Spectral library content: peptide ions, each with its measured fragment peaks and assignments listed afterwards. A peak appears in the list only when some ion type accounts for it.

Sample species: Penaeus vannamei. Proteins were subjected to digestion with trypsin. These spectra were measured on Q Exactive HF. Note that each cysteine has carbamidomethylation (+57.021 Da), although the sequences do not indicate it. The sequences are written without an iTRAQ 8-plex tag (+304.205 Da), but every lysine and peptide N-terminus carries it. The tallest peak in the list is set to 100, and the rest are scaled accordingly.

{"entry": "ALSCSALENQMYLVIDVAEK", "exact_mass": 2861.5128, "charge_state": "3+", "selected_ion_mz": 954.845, "moz": [101.071,102.055,133.043,136.075,305.208,357.172,372.149,376.243,451.312,489.329,580.354,651.391,736.395,750.456,865.491,876.461,894.461,978.573,1007.538,1077.641,1136.584,1250.627,1378.674,1509.728], "ab": [13,13,19,56,43,10,10,34,100,25,41,46,12,25,39,11,42,34,35,19,32,13,11,12], "label": ["imm. Q","imm. E","imm. C(cam)","imm. Y","intact tag","int. LEN","int. ENQ","b_1","y_1","b_2","y_2","y_3","b_4","y_4","y_5","b_6-H2O","b_6","y_6","b_7","y_7","b_8","b_9","b_10","b_11"]}
Match probability: 99%

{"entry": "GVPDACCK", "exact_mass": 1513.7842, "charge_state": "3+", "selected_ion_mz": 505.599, "moz": [133.043,284.122,305.209,306.176,362.231,386.186,433.307,451.316,461.300,527.749,611.347,673.380,744.416,771.378,842.408], "ab": [45,17,19,10,66,7,36,58,100,5,36,41,16,9,4], "label": ["imm. C(cam)","int. PDA","intact tag","y_2++","b_1","y_3++","a_2","y_1","b_2","y_6++","y_2","b_4","b_5","y_3","y_4"]}
Match probability: 99%

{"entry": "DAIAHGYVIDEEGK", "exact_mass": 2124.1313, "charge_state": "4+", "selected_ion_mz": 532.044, "moz": [102.055,110.072,136.076,406.733,420.237,435.242,451.315,508.339,516.774,566.306,637.380,675.397,680.363,812.446], "ab": [24,92,28,12,9,37,100,32,36,31,7,9,19,10], "label": ["imm. E","imm. H","imm. Y","b_5++","b_1","b_6++","y_1","y_2","b_7++","b_8++","y_3","b_4","b_10++","b_5"]}
Match probability: 99%

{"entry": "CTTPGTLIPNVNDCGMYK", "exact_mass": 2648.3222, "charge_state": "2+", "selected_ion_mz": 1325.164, "moz": [136.075,212.102,238.119,256.129,311.172,425.213,437.242,451.312,465.237,482.296,538.292,540.241,548.273,566.286,614.376,639.340,649.325,667.332,745.417,802.436,821.408,904.443,922.454,962.466,1017.527,1035.539,1077.489,1120.625,1130.609,1148.620,1191.545,1290.619,1316.656,1359.707,1484.672,1485.678,1501.702,1982.991], "ab": [6,18,6,13,9,6,21,75,93,12,14,19,22,52,41,32,58,100,7,19,13,20,50,33,19,88,8,12,5,86,15,5,5,5,5,7,65,7], "label": ["imm. Y","int. PN","int. TPG-H2O","int. TPG","int. PNV","int. PNVN","a_1","y_1","b_1","int. PGTLI","a_2","int. PNVND","b_2-H2O","b_2","y_2","a_3","b_3-H2O","b_3","y_3","y_4","b_5","b_6-H2O","b_6","y_5","b_7-H2O","b_7","y_6","a_8","b_8-H2O","b_8","y_7","y_8","precursor-NH3++","b_10","y_10-NH3","y_10-NH3 isotope","y_10","y_15"]}
Match probability: 99%